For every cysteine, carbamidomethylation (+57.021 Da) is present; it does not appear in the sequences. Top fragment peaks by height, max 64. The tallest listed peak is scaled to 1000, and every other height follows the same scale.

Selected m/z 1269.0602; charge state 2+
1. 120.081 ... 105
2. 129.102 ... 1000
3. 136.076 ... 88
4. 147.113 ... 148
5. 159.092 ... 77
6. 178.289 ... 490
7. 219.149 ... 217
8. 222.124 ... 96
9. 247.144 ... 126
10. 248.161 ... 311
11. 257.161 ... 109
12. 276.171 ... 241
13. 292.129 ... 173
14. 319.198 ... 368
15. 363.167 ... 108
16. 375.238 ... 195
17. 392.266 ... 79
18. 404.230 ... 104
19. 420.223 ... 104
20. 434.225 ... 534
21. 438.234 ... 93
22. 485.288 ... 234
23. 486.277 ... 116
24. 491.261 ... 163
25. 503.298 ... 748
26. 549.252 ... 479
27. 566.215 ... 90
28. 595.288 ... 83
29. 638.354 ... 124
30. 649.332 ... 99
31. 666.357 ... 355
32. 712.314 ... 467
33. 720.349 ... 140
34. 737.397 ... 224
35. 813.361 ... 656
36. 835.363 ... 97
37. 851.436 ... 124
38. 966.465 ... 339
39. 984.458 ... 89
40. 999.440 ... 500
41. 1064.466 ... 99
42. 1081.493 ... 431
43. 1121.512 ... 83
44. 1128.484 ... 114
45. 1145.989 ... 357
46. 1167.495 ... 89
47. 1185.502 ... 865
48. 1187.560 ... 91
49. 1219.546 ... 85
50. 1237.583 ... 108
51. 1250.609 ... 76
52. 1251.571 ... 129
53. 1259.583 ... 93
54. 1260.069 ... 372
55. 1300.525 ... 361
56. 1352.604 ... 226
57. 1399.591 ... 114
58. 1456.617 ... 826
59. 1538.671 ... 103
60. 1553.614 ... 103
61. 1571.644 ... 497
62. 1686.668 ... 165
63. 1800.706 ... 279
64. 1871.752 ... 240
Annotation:
* 120.081 = immonium F
* 129.102 = y1-H2O+
* 136.076 = immonium Y
* 147.113 = y1+
* 159.092 = immonium W
* 219.149 = a2+
* 247.144 = b2+
* 248.161 = y2+
* 257.161 = internal-KQ
* 276.171 = internal-FK
* 292.129 = internal-QY
* 319.198 = y3+
* 363.167 = internal-QYA
* 375.238 = b3+
* 404.230 = internal-FKQ
* 420.223 = internal-KQY
* 434.225 = y4+
* 485.288 = b4-H2O+
* 491.261 = internal-KQYA
* 503.298 = b4+
* 549.252 = y5+
* 649.332 = b5-NH3+
* 666.357 = b5+
* 712.314 = y6+
* 737.397 = b6+
* 813.361 = y7+
* 851.436 = b7+
* 966.465 = b8+
* 999.440 = y8+
* 1064.466 = b9-NH3+
* 1081.493 = b9+
* 1128.484 = y9+
* 1145.989 = y20++
* 1167.495 = y10-H2O+
* 1185.502 = y10+
* 1237.583 = b11+
* 1300.525 = y11+
* 1352.604 = b12+
* 1399.591 = y12+
* 1456.617 = y13+
* 1538.671 = b14+
* 1571.644 = y14+
* 1686.668 = y15+
* 1800.706 = y16+
* 1871.752 = y17+
Best match: VFKQYANDN[Deamidated]GVDGEWTYDDATK
ID confidence: 0.99
Monoisotopic mass: 2536.1030 Da | Mass error: +1.1 ppm | Backbone bonds with an ion: 20 of 21 | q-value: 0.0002 | Taxon: Streptococcus sp. | Neutral mass: 2536.106 Da | Residues the ladder does not order: V1-F2

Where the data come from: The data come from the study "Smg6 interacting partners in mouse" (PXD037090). Material from Mus musculus was analysed. Conditions of this sample: material: chromatoid body from testis; genotype: Smg6 germ-cell conditional knockout (Ngn3-Cre); extract: DDX4 immunoprecipitation (chromatoid body isolation). enzyme=trypsin. For these measurements the instrument was LTQ Orbitrap Elite and fragmentation was done by HCD.